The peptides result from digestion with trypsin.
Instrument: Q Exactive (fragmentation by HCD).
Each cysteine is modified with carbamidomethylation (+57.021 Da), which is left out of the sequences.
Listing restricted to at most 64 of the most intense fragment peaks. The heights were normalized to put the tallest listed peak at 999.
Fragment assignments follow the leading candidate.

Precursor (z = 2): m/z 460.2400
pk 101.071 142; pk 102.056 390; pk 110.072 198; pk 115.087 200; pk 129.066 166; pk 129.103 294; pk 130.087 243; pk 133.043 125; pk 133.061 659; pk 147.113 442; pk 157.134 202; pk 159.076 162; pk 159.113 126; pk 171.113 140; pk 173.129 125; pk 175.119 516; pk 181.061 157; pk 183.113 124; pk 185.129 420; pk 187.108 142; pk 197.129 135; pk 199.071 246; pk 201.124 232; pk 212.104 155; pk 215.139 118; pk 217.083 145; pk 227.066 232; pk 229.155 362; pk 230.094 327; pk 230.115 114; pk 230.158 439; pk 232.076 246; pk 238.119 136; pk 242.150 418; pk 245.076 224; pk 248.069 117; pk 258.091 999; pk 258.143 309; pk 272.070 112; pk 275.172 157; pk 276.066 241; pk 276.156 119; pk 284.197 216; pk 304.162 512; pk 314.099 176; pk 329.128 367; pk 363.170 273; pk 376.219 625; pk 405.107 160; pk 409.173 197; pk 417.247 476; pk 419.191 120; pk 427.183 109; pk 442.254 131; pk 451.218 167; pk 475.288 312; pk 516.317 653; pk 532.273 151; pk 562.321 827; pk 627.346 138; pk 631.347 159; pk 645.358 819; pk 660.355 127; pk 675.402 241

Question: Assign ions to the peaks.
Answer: 147.113 y(1) +K, 275.172 y(2) +Q, 376.219 y(3) +T, 475.288 y(4) +V, 562.321 y(5) +S, 675.402 y(6) +L, 245.076 b(2) +ED, 129.103 y(1)-H2O, 130.087 y(1)-NH3, 258.143 y(2)-NH3, 227.066 b(2)-H2O, 427.183 b(4)-H2O, 102.056 a(1), 217.083 a(2), 101.071 imm Q

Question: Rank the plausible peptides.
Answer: {"EDLSVTQK": "confident"}